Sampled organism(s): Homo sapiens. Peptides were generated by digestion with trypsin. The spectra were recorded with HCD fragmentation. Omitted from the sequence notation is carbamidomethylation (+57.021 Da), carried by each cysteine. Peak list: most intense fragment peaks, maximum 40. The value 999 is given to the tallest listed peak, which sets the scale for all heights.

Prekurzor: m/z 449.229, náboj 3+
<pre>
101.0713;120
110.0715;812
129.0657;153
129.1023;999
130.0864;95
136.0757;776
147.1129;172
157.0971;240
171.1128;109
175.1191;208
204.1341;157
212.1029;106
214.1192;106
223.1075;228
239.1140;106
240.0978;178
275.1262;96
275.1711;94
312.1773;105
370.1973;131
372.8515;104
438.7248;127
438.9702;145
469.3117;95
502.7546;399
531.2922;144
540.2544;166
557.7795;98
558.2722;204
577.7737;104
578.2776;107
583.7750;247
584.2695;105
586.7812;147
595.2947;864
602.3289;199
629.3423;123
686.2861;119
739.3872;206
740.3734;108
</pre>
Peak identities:
ion	m/z
y1	147.1129
y2	204.1341
y3	275.1711
y6	531.2922
y7	602.3289
y8	739.3872
y8 2+	370.1973
y9 2+	438.7248
y11 2+	502.7546
y13 2+	595.2947
b1	157.0971
b2	214.1192
y1-NH3	130.0864
y12-NH3 2+	558.2722
y13-NH3 2+	586.7812
a1	129.1023
internal-GA	129.0657
internal-HH	275.1262
imm. Q	101.0713
imm. H	110.0715
Rank 1: (+43.01)-LGQGAHHAAGQAGK
Match probability: 99%
Calculated mass: 1344.6647 Da; Protein match: Suprabasin (SBSN, Q6UWP8); Protein positions: 512-525; Taxon: Homo sapiens; Stretches of unproven order: G4-A5, A9-Q11